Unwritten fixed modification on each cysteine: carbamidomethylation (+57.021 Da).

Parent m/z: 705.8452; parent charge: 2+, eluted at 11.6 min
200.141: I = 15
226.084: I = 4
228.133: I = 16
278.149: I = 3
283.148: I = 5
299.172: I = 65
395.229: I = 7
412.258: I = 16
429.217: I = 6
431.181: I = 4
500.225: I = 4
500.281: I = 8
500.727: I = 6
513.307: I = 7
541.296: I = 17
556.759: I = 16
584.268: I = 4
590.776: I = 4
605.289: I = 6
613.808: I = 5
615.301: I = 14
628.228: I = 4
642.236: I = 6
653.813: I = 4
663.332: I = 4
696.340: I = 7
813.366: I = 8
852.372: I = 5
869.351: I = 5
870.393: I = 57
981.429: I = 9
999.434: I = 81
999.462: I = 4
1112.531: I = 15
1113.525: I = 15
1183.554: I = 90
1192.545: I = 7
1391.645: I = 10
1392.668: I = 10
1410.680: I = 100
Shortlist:
  NIAIEGTN[Ammonia-loss]DAANPK, 0.70
Fragment ions:
200.141  a2
228.133  b2
299.172  b3
395.229  b4-17
412.258  b4
500.225  y10^2
500.281  y5
541.296  b5
556.759  y11^2
615.301  y6
813.366  y8
852.372  y9-18
870.393  y9
981.429  y10-18
999.434  y10
1112.531  y11
1113.525  y11 isotope
1183.554  y12
1410.680  precursor

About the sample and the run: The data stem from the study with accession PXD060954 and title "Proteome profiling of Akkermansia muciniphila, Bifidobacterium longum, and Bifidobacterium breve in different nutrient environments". Sample: Akkermansia muciniphila ATCC BAA-835. The study asks how glycans shape growth and protein expression of Akkermansia muciniphila, Bifidobacterium breve and Bifidobacterium longum in monoculture and pairwise co-culture. Cultures were grown anaerobically for 24 h in BHI base medium alone or with glucose + N-acetylglucosamine, mucin or arabinoxylan, with three biological replicates each, and analysed by label-free proteomics. Recorded for this sample: strain: ATCC BAA-835; treatment: monoculture; medium: BHI base medium; material: cell pellet; time: 24 h. Protein cleavage by trypsin. Measurements were performed with timsTOF Pro as the instrument.